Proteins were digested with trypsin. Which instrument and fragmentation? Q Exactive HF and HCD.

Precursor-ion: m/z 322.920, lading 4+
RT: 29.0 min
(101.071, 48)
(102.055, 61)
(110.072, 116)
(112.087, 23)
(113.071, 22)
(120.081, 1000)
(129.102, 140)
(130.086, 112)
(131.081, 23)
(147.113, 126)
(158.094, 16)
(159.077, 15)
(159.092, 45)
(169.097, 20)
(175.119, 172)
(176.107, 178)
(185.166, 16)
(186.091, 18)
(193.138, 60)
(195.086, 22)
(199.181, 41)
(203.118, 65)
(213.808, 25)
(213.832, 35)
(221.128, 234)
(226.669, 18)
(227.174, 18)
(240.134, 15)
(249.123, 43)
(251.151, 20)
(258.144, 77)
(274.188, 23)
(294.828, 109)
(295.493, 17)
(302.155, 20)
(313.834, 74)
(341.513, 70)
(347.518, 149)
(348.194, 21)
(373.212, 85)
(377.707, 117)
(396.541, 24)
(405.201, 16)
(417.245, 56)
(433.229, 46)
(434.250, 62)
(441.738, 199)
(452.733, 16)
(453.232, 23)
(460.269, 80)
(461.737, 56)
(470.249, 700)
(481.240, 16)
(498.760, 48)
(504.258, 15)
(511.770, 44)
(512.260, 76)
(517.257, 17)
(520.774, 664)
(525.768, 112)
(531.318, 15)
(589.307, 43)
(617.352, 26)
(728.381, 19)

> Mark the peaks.
ion	m/z
y1 +R	175.12
y2 +V	274.19
y3 +W	460.27
y4 +E	589.31
y5²⁺ +R	373.21
y6²⁺ +H	441.74
y6³⁺	294.83
y7²⁺ +G	470.25
y7³⁺	313.83
y8²⁺ +T	520.77
y8³⁺	347.52
y9³⁺ +F	396.54
b2 +TF	249.12
y1-NH3	158.09
y5-NH3	728.38
y6-NH3²⁺	433.23
y7-NH3²⁺	461.74
y8-H2O²⁺	511.77
y8-NH3²⁺	512.26
a2	221.13
internal TG-CO	131.08
internal TG	159.08
internal GH	195.09
immonium E	102.06
immonium H	110.07
immonium R-NH3	112.09
immonium F	120.08
immonium W	159.09

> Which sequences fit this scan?
TFTGHREWVR
Est. probability: 99%